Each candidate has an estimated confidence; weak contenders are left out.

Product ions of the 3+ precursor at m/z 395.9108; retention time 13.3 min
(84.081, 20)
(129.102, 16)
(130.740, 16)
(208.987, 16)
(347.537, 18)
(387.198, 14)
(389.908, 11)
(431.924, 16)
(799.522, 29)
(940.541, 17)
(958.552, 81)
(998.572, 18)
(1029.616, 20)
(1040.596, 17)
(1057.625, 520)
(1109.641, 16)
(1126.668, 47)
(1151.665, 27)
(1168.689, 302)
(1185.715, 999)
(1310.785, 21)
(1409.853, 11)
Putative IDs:
- RTEGARLRVK, probability 90%
Elemental formula: C49H92N20O14
Theoretical neutral mass: 1184.7102 Da
Source protein: Tyrosine-protein kinase Fes/Fps (FES, P07332)
Position in protein: 649-658
Order not fixed by the main ion series: T2-E3, G4-R8, V9-K10
What each peak is:
  84.081 immonium K-NH3
  129.102 y1-H2O
  387.198 b3
  389.908 precursor-H2O^3
  799.522 y7
  940.541 b8
  1029.616 y9
  1185.715 precursor

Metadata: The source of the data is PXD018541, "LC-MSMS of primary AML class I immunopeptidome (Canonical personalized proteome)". Organism: Homo sapiens. About 98 million thawed leukemic blasts were snap-frozen. MHC class I peptides were immunopurified and analysed by label-free LC-MS/MS on a Q Exactive HF, mostly in two technical replicates per sample. Experimental condition: material: leukemic blasts; clinical group: acute myeloid leukemia; extract: MHC class I peptides. The spectra come from peptides that were not subjected to protease digestion. MS/MS acquired on Q Exactive HF.